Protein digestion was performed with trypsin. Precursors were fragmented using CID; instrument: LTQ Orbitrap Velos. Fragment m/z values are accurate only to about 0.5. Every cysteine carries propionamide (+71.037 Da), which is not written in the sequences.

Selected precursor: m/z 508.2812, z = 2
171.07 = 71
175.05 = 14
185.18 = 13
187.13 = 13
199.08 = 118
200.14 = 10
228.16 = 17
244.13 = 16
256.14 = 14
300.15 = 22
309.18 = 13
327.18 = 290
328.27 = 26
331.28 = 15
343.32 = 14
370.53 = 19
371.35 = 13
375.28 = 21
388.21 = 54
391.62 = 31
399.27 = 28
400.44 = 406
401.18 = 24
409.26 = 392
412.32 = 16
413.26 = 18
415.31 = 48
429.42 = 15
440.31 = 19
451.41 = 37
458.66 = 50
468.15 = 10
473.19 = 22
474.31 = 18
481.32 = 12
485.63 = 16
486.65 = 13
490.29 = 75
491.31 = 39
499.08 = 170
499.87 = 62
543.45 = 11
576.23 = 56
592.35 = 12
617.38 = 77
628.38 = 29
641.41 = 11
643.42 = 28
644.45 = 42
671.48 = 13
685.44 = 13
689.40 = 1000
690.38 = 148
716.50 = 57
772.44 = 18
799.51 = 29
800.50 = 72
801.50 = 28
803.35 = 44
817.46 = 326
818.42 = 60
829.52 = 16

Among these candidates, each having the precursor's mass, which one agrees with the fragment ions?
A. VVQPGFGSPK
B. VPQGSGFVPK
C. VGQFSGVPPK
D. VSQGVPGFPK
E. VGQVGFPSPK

VVQPGFGSPK, option A. How many b and y ions match? 14 for A, 5 for B, 5 for C, 8 for D and 5 for E.

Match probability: 0.99
Fragment annotation:
171.07: a(2)
199.08: b(2)
327.18: b(3)
388.21: y(4)
400.44: y(8)-H2O 2+
409.26: y(8) 2+
499.08: prec-H2O 2+
628.38: b(6)
689.40: y(7)
690.38: y(7) 13C
799.51: y(8)-H2O
800.50: y(8)-NH3
801.50: y(8)-NH3 13C
817.46: y(8)
818.42: y(8) 13C